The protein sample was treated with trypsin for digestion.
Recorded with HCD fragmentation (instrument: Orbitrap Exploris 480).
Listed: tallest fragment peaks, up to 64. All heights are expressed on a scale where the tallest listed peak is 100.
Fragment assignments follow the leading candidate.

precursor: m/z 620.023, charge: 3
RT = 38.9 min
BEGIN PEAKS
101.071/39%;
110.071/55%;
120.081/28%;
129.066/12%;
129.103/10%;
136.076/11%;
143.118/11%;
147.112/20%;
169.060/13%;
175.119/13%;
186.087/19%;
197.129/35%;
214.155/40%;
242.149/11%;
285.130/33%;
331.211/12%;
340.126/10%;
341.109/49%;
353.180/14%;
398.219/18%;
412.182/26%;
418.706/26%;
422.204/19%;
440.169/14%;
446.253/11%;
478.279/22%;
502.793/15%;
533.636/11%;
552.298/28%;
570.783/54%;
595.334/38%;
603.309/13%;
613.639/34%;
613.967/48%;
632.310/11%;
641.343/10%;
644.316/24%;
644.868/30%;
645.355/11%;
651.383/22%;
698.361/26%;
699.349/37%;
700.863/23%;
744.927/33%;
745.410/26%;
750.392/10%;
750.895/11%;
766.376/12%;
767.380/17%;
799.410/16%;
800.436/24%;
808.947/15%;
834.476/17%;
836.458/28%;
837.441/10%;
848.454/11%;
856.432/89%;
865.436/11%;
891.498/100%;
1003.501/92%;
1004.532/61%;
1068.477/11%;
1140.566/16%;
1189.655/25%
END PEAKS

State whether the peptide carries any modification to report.
None to report.

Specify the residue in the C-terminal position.
K = lysine.

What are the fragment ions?
| m/z | ion |
|---|---|
| 147.112 | y1 |
| 834.476 | y7 |
| 891.498 | y8 |
| 446.253 | y8^2+ |
| 502.793 | y9^2+ |
| 1189.655 | y11 |
| 595.334 | y11^2+ |
| 644.868 | y12^2+ |
| 744.927 | y14^2+ |
| 808.947 | y15^2+ |
| 242.149 | b2 |
| 129.103 | y1-H2O |
| 800.436 | y15-NH3^2+ |
| 353.180 | b3-NH3 |
| 651.383 | b6-H2O |
| 836.458 | b8-H2O |
| 837.441 | b8-NH3 |
| 101.071 | a1 |
| 214.155 | a2 |

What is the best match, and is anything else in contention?
QIQSLVGQIGSMDKLLK (confident)
Looks chimeric with: QGGDVIFHFGTGYFGVR, charge 3, m/z 619.64; its peaks: y1 175.119, b2 186.087, y3 331.211, y4 478.279, y5 641.343, y6 698.361, y7 799.410, y8 856.432, y9 1003.501